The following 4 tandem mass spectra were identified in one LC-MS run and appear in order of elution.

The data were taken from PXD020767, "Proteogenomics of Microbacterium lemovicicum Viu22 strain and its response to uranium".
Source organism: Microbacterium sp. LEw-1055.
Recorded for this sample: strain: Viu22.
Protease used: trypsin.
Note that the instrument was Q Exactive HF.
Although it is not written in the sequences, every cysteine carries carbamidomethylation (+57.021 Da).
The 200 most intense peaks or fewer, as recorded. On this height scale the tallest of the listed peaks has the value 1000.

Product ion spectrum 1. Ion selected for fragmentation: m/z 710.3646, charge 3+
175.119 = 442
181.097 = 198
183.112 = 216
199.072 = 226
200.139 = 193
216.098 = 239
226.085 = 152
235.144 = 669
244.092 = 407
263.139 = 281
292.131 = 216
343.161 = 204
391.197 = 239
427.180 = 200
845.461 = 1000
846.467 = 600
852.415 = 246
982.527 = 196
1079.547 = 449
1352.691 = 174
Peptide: VYQVDTAPTATHPNVGGFVR
Reliability: 0.90
Identified fragments:
175.119 y1
235.144 a2
263.139 b2
292.131 YQ internal
343.161 QVD internal
391.197 b3
845.461 y8
846.467 y8 M+1
982.527 y9

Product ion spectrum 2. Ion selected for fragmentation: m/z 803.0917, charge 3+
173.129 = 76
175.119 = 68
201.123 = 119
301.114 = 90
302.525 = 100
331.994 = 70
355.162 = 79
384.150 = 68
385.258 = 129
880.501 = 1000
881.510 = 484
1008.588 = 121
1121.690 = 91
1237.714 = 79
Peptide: LSQGDVVESGAGADIKPGNNLPLR
Reliability: 0.90
Identified fragments:
173.129 a2
175.119 y1
201.123 b2
301.114 QGD internal
385.258 y3
880.501 y8
881.510 y8 M+1
1008.588 y9
1121.690 y10

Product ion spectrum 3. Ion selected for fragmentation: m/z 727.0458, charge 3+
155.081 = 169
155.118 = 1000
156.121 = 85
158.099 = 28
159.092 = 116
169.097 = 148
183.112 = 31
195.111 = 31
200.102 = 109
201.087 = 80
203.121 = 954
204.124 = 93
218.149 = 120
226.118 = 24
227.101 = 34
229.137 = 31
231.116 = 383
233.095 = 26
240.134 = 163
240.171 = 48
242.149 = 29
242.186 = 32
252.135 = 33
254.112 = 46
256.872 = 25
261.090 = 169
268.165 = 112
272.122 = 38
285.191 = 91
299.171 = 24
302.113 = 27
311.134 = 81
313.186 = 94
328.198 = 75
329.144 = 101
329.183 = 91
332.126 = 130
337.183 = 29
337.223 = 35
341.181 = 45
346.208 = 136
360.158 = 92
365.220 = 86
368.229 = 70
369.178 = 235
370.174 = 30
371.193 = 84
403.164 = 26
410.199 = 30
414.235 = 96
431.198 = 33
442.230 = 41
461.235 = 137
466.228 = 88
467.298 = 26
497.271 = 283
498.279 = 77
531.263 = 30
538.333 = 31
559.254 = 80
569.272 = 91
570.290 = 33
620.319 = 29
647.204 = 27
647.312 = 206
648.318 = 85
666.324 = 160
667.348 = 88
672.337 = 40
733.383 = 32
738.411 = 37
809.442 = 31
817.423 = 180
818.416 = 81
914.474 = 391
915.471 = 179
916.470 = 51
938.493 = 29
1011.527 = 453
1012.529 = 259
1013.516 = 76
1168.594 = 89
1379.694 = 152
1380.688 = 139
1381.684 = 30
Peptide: VMEAAGIKPAAEPPGIWDQAK
Reliability: 0.99
Identified fragments:
155.081 PG internal
159.092 imm. W
169.097 PA internal
195.111 PP internal
200.102 QA internal
201.087 EA internal
203.121 a2
204.124 a2 M+1
218.149 y2
227.101 EP internal
231.116 b2
233.095 ME-CO internal
240.134 PAA internal
242.149 AGI internal
242.186 IK internal
252.135 PPG internal
254.112 EAA-H2O internal
261.090 ME internal
268.165 PGI internal
272.122 EAA internal
302.113 WD internal
313.186 AAGI internal
328.198 y3-H2O
329.144 EAAG internal
329.183 y3-NH3
332.126 MEA internal
346.208 y3
360.158 b3
365.220 PPGI internal
368.229 KPAA internal
369.178 PAAE internal
403.164 MEAA internal
431.198 b4
461.235 y4
466.228 PAAEP internal
559.254 b6
569.272 PGIWD internal
647.312 y5
648.318 y5 M+1
666.324 PPGIWD internal
672.337 b7
817.423 y7
914.474 y8
915.471 y8 M+1
916.470 y8 M+2
1011.527 y9
1012.529 y9 M+1
1168.594 b12
1379.694 y13
1380.688 y13 M+1
1381.684 y13 M+2

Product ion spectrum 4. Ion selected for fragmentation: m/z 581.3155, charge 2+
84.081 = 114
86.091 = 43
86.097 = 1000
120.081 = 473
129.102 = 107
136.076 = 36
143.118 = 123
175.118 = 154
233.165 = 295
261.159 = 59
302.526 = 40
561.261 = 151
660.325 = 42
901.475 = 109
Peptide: LFAGLVGEAER
Reliability: 0.90
Identified fragments:
86.097 imm. L/I
120.081 imm. F
175.118 y1
233.165 a2
261.159 b2
561.261 y5
660.325 y6
901.475 y9